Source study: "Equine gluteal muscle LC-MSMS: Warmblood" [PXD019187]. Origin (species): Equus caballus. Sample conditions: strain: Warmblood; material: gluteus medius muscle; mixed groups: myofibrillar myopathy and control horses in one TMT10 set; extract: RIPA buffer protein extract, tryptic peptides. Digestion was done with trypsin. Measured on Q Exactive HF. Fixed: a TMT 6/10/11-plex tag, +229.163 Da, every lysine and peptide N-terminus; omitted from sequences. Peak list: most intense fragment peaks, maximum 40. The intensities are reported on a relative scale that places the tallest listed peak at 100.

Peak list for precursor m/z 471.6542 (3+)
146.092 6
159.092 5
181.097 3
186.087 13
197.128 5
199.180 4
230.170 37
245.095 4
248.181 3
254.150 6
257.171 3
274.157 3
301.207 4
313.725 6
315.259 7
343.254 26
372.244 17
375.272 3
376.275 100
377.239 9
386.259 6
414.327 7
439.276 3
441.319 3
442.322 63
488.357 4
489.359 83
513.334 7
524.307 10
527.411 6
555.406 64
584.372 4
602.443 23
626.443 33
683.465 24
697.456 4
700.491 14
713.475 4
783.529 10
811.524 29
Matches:
1. LVIAGQLLK, probability 99%
Modifications: only the fixed ones; Calculated mass: 1411.9532 Da; Cleavages seen: 8 of 8; Neutral mass: 1411.941 Da
Fragment annotation: 376.275 y1 +K | 489.359 y2 +L | 602.443 y3 +L | 343.254 b1 +L | 442.322 b2 +V | 555.406 b3 +I | 626.443 b4 +A | 683.465 b5 +G | 811.524 b6 +Q | 713.475 y4-NH3 | 315.259 a1 | 414.327 a2 | 527.411 a3 | 783.529 a6 | 186.087 int. GQ | 230.170 cleaved tag